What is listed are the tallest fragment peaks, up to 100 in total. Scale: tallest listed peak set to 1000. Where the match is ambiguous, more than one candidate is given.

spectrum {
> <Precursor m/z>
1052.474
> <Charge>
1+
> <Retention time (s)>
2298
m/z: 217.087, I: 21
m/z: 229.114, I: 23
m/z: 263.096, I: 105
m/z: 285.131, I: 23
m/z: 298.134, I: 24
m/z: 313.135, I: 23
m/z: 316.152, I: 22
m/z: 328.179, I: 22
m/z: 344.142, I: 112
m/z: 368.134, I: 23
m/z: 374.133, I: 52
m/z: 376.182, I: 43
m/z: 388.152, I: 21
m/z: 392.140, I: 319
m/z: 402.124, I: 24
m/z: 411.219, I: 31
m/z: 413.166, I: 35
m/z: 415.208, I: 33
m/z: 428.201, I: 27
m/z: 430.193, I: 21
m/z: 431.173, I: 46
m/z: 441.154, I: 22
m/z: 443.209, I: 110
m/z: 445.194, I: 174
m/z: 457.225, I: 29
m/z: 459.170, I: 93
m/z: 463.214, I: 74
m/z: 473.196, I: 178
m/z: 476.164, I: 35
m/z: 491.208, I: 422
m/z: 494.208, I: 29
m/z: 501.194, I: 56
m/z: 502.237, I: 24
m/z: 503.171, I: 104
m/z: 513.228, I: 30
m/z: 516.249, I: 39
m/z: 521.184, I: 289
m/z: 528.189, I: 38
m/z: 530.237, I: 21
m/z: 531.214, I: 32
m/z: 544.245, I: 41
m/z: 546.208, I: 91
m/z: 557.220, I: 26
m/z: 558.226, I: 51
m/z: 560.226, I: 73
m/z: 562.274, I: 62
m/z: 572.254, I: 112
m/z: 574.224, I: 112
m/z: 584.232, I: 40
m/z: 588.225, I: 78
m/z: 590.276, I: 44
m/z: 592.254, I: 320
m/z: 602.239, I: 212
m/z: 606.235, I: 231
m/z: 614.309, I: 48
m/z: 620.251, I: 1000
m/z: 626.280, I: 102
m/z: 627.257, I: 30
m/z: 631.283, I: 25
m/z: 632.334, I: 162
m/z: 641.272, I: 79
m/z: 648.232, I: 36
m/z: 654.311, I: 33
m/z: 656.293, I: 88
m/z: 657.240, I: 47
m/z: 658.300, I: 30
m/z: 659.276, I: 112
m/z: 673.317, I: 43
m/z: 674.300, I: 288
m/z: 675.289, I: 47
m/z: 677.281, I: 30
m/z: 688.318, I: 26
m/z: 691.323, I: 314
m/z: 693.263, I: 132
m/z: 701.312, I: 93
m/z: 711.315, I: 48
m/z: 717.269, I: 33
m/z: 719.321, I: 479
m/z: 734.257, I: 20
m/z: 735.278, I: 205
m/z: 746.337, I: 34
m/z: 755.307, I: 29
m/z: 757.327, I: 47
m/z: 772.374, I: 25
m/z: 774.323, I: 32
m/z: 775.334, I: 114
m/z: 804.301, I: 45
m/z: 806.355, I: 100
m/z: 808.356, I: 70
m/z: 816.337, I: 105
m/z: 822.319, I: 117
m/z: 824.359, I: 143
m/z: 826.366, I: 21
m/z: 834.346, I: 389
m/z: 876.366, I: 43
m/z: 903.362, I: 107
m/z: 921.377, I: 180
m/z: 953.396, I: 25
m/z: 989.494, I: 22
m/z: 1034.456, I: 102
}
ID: VEFDEVDSL (99%)
Chemical formula: C46H69N9O19 | Explained intensity: 58% | Backbone bonds with an ion: 8 of 8 | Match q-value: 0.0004 | Source protein: Eukaryotic translation initiation factor 4H (EIF4H, Q15056) | Protein positions: 87-95 | Organism: Homo sapiens | Precursor neutral mass: 1051.467 Da | Residues whose order the peaks leave open: none
Identified fragments:
- y5, 562.27
- y6, 677.28
- y7, 824.36
- y8, 953.40
- b2, 229.11
- b3, 376.18
- b4, 491.21
- b5, 620.25
- b6, 719.32
- b7, 834.35
- b8, 921.38
- y3-H2O, 316.15
- y4-H2O, 415.21
- y5-H2O, 544.25
- y6-H2O, 659.28
- y7-H2O, 806.36
- b4-H2O, 473.20
- b5-H2O, 602.24
- b6-H2O, 701.31
- b7-H2O, 816.34
- b8-H2O, 903.36
- a4, 463.21
- a5, 592.25
- a6, 691.32
- precursor-H2O, 1034.46
- int(FD), 263.10
- int(DEV), 344.14
- int(EFD-H2O), 374.13
- int(EFD), 392.14
- int(EVDS), 431.17
- int(DEVD), 459.17
- int(EFDE), 521.18

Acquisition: Species of origin: Homo sapiens. The peptides went into the measurement without being digested by a protease. Instrument for these spectra: Bruker Daltonics timsTOF series.